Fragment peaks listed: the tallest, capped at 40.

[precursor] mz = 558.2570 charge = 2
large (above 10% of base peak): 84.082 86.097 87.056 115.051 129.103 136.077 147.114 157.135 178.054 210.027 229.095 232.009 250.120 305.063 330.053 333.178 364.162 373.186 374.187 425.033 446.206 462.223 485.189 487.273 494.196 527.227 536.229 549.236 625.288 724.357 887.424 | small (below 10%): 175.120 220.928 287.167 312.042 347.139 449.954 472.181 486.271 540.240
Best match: GGNYVYEGEK [0.90]
Mods: none | Formula: C49H70N12O18 | Theoretical neutral mass: 1114.4931 Da | Bond coverage: 7 of 9 | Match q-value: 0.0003
Fragment annotation: 147.114 is y1; 333.178 is y3; 462.223 is y4; 625.288 is y5; 724.357 is y6; 887.424 is y7; 115.051 is b2; 229.095 is b3; 129.103 is y1-H2O; 87.056 is a2; 84.082 is K-NH3 immonium; 136.077 is Y immonium

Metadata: Digestion: trypsin. MS/MS acquired on Q Exactive.